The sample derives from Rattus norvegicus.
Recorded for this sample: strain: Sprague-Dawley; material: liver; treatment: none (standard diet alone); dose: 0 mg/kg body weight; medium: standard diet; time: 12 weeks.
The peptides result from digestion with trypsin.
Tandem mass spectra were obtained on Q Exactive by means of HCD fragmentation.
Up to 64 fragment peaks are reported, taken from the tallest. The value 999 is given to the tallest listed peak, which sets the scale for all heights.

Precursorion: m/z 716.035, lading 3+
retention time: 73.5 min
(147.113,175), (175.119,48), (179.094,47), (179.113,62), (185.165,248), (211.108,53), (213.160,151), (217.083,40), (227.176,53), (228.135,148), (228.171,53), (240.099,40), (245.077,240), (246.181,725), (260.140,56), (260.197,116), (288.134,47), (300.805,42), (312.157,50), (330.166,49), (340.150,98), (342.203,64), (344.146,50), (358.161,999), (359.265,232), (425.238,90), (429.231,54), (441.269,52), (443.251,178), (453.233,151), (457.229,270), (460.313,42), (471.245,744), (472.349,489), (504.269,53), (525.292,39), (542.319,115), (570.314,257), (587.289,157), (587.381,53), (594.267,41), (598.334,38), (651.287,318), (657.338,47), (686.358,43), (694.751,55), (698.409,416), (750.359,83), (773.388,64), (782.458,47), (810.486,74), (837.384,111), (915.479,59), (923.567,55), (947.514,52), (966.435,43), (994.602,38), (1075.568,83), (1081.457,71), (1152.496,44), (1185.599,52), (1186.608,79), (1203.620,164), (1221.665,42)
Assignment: IVANGK(+57.02)GILAADESVGTM(+15.99)GNR
Est. probability: 0.65
Measured neutral mass: 2145.083 Da
Identified fragments:
(147.113,175) = unknown, (175.119,48) = y1, (179.094,47) = unknown, (179.113,62) = unknown, (185.165,248) = a2, (211.108,53) = unknown, (213.160,151) = b2, (217.083,40) = unknown, (227.176,53) = unknown, (228.135,148) = unknown, (228.171,53) = unknown, (240.099,40) = unknown, (245.077,240) = unknown, (246.181,725) = unknown, (260.140,56) = unknown, (260.197,116) = unknown, (288.134,47) = unknown, (300.805,42) = unknown, (312.157,50) = unknown, (330.166,49) = unknown, (340.150,98) = unknown, (342.203,64) = unknown, (344.146,50) = unknown, (358.161,999) = unknown, (359.265,232) = unknown, (425.238,90) = unknown, (429.231,54) = unknown, (441.269,52) = unknown, (443.251,178) = unknown, (453.233,151) = unknown, (457.229,270) = unknown, (460.313,42) = unknown, (471.245,744) = unknown, (472.349,489) = unknown, (504.269,53) = unknown, (525.292,39) = unknown, (542.319,115) = unknown, (570.314,257) = unknown, (587.289,157) = y6-64, (587.381,53) = unknown, (594.267,41) = y5, (598.334,38) = unknown, (651.287,318) = y6, (657.338,47) = unknown, (686.358,43) = y7-64, (694.751,55) = unknown, (698.409,416) = unknown, (750.359,83) = y7, (773.388,64) = y8-64, (782.458,47) = unknown, (810.486,74) = b8, (837.384,111) = y8, (915.479,59) = unknown, (923.567,55) = b9, (947.514,52) = unknown, (966.435,43) = y9, (994.602,38) = b10, (1075.568,83) = unknown, (1081.457,71) = y10, (1152.496,44) = y11, (1185.599,52) = unknown, (1186.608,79) = unknown, (1203.620,164) = unknown, (1221.665,42) = unknown